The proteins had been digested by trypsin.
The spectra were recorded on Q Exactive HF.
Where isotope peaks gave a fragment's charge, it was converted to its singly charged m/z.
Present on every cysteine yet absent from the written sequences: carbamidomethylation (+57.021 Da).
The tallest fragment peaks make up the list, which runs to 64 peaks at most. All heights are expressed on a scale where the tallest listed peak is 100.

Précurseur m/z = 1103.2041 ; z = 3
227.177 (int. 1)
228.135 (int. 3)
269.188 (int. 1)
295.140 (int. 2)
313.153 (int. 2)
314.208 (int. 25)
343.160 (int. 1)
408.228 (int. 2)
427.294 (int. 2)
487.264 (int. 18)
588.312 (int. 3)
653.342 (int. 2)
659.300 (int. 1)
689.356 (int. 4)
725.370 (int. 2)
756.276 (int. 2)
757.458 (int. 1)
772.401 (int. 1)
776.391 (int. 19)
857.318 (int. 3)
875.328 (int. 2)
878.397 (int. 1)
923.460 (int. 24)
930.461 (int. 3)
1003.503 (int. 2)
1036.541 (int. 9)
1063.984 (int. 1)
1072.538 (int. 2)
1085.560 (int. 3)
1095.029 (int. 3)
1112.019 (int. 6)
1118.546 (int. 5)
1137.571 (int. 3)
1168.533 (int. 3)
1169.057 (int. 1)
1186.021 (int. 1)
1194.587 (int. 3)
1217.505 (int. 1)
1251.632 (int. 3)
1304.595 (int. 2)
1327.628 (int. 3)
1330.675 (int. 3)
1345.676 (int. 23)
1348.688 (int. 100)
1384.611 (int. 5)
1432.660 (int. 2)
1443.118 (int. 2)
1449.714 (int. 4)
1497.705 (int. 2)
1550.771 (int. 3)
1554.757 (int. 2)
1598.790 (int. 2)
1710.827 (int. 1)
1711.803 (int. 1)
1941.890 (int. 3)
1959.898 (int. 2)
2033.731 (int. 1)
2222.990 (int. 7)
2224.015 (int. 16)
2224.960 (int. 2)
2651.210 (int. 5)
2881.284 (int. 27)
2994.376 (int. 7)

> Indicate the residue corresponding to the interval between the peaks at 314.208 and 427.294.
The spacing of 113.086 matches leucine or isoleucine (L/I), whose residue mass is 113.084.

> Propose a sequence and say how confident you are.
TVLINDSTQLPHDYCTTPGGTLFSTTPGGTR
Posterior probability: 99%

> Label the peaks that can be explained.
{"227.177": "LI internal", "228.135": "IN internal", "313.153": "TPGG internal", "314.208": "b3", "343.160": "IND internal", "427.294": "b4", "487.264": "y5", "588.312": "y6", "689.356": "y7", "725.370": "y15 2+", "776.391": "y8", "923.460": "y9", "1036.541": "y10", "1112.019": "y21 2+", "1137.571": "y11", "1168.533": "y22 2+", "1251.632": "y13", "1330.675": "y14-H2O", "1348.688": "y14", "1432.660": "y27-NH3 2+", "1449.714": "y15", "1497.705": "y28 2+", "1550.771": "y16", "1710.827": "y17", "1941.890": "b17-H2O", "1959.898": "b17", "2222.990": "y21", "2881.284": "y27", "2994.376": "y28"}

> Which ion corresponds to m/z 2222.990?
Peak m/z 2222.990 -> y21: the last 21 residues (PHDYCTTPGGTLFSTTPGGTR), charge 1+.

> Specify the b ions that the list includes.
b3, b4 and b17.

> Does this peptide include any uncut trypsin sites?
None were missed.